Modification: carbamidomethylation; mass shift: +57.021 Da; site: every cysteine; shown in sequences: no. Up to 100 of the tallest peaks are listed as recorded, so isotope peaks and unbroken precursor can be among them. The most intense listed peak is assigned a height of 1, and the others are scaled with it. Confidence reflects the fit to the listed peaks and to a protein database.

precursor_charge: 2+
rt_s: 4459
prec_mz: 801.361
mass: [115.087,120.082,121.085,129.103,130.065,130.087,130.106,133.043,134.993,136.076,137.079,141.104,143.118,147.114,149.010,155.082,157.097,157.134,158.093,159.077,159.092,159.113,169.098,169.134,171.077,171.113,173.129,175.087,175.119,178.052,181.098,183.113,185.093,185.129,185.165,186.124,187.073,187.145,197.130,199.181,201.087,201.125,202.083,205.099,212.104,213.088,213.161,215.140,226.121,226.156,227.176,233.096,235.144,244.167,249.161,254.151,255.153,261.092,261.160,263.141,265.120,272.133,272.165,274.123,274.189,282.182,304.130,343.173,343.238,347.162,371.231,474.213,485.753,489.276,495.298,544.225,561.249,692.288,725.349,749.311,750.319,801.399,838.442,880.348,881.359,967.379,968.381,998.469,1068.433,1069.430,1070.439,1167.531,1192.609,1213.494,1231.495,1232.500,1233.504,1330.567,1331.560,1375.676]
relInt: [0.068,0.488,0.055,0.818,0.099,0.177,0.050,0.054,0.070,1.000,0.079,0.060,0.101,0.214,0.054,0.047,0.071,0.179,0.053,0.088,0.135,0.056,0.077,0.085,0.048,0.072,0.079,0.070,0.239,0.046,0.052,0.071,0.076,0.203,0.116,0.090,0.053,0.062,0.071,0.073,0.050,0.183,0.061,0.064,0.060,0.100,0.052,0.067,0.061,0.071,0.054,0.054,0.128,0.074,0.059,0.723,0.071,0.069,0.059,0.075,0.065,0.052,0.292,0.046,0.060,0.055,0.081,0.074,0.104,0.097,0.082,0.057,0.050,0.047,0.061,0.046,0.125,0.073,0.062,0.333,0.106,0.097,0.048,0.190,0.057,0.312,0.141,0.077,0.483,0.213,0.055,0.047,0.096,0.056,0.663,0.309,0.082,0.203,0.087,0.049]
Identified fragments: y1 +R at 175.119 | y2 +D(-18.01) at 272.133 | y3 +A at 343.173 | y4 +M at 474.213 | y5 +S at 561.249 | y6 +M at 692.288 | y7 +G at 749.311 | y8 +M at 880.348 | y9 +S at 967.379 | y10 +T at 1068.433 | y11 +Y at 1231.495 | b2 +AS at 159.077 | b3 +I at 272.165 | b4 +V at 371.231 | b13 at 1330.567 | y1-NH3 at 158.093 | y5-NH3 at 544.225 | y11-H2O at 1213.494 | b3-H2O at 254.151 | a3 at 244.167 | a4 at 343.238 | internal SI-CO at 173.129 | internal SI-H2O at 183.113 | internal IV-CO at 185.165 | internal SI at 201.125 | internal IV at 213.161 | internal VY-CO at 235.144 | internal VY at 263.141 | internal YT at 265.120 | immonium Y at 136.076 | immonium Y isotope at 137.079 | b3-H2O isotope at 255.153 | y7 isotope at 750.319 | y9 isotope at 968.381 | y10 isotope at 1069.430 | y10 2nd isotope at 1070.439 | y11 isotope at 1232.500 | y11 2nd isotope at 1233.504 | b13 isotope at 1331.560
Match: ASIVYTSMGMSMAD(-18.01)R (0.90)
Modified residues: dehydration on D14; Elemental formula: C66H108N18O22S3; Bond coverage: 13 of 14; Measured neutral mass: 1600.707 Da; Order not shown by the fragments: A1-S2

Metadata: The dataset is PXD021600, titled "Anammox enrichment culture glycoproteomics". Species listed for the study: Candidatus Kuenenia stuttgartensis and Candidatus Brocadia sapporoensis. Conditions of this sample: material: enrichment culture biomass. Proteolysis: trypsin. Acquisition details: instrument Q Exactive, fragmentation HCD.